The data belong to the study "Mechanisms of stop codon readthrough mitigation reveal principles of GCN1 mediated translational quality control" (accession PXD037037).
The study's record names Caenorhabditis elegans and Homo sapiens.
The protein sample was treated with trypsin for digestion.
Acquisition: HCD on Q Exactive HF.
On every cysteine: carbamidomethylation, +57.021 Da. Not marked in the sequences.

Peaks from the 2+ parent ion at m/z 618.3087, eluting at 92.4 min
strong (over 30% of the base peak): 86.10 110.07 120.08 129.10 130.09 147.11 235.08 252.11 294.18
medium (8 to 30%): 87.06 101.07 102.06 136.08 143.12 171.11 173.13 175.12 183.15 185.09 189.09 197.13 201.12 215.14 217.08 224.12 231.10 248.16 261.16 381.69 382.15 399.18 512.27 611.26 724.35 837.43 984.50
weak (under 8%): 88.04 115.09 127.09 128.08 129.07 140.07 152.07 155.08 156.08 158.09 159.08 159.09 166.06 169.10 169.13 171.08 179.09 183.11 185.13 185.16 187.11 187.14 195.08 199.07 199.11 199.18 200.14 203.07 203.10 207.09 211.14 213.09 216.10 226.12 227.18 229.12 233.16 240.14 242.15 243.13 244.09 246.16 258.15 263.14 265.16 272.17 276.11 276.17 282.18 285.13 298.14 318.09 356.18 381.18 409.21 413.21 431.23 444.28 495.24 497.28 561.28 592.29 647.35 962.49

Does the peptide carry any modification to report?
No modification to report.

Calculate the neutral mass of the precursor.
1234.603 Da; that is (m/z − 1.00728) times 2.

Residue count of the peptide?
It has 10 residues.

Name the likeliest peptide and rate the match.
NHFLLSDDFK - 99%

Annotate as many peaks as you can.
86.10 imm L/I, 87.06 a1, 88.04 imm D, 110.07 imm H, 120.08 imm F, 129.10 y1-H2O, 130.09 y1-NH3, 147.11 y1, 173.13 int(LS-CO), 183.11 int(LS-H2O), 199.18 int(LL-CO), 201.12 int(LS), 203.07 int(SD), 224.12 a2, 227.18 int(LL), 233.16 int(FL-CO), 235.08 b2-NH3, 252.11 b2, 261.16 int(FL), 276.17 y2-H2O, 285.13 int(HF), 294.18 y2, 318.09 int(SDD), 382.15 b3-NH3, 399.18 b3, 409.21 y3, 495.24 b4-NH3, 512.27 b4, 561.28 y9++, 724.35 y6, 837.43 y7, 984.50 y8

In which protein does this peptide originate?
Conserved Edge Expressed protein (cee-1, Q19824, Caenorhabditis elegans), residues 165 to 174.

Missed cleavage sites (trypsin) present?
No missed cleavages.

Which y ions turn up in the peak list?
y1, y2, y3, y6, y7, y8 and y9.

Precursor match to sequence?
By calculation the m/z is 618.3064, which means an error of +3.7 ppm.